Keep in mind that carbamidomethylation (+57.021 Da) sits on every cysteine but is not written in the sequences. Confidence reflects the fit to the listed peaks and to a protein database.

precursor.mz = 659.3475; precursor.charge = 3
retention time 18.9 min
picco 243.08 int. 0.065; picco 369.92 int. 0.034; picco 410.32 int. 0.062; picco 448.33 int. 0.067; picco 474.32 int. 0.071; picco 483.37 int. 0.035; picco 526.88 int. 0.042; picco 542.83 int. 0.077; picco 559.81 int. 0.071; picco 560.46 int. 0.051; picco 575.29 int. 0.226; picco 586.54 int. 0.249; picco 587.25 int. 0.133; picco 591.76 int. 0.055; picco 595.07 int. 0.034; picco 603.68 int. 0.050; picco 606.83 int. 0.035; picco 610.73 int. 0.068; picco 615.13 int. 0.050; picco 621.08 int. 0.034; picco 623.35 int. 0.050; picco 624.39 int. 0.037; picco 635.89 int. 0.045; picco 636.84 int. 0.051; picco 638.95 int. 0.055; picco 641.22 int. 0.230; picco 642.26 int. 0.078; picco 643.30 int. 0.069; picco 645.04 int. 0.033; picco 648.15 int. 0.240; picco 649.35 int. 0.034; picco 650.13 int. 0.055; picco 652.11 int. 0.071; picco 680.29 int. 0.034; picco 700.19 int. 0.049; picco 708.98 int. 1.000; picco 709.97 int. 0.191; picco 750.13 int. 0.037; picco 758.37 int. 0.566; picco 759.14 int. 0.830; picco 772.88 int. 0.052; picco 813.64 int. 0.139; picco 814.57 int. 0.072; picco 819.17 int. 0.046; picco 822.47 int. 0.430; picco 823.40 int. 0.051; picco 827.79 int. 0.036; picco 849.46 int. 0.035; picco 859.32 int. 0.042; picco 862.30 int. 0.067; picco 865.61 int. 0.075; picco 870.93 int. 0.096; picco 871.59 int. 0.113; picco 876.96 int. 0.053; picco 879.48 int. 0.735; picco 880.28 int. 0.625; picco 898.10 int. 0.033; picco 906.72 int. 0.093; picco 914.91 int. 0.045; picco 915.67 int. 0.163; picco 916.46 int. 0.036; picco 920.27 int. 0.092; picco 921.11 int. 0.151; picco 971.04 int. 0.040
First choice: FANQVNNQIQKQDLTSK
Estimated probability: 99%
Modifications: none | Elemental formula: C84H138N26O29 | Monoisotopic mass: 1975.0123 Da | Mass error: +4.2 ppm | Bond coverage: 8 of 16 | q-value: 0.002 | Source protein: Extracellular protein (lp_2809, F9URS2) | Residues: 156-172 | Organism: Lactiplantibacillus plantarum
Assigned peaks: 448.33 (y4); 474.32 (y8^2); 595.07 (y10^2); 708.98 (y12^2); 758.37 (y13^2); 822.47 (y14^2); 879.48 (y15^2); 915.67 (b16^2); 813.64 (y14-H2O^2); 870.93 (y15-NH3^2 or y15-H2O^2)

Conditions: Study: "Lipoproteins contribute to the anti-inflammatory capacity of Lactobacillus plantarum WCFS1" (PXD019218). The specimen is from Lactiplantibacillus plantarum WCFS1. Lactobacillus plantarum WCFS1 wild type and its lgt (prolipoprotein diacylglyceryl transferase) deletion mutant were compared by proteomics of culture supernatant proteins. The aim was to see how loss of lipoprotein acylation changes the secreted proteins, including release of lipoproteins. Sample details: strain: WCFS1; material: culture supernatant proteins; medium: chemically defined medium; extract: TCA precipitation, SDS-PAGE gel slices; genotype: lgt deletion mutant; fraction: gel slice 1. Digest: trypsin. The instrument was LTQ Orbitrap, and the fragmentation method was CID. The fragment scans are low resolution (about ±0.5 m/z).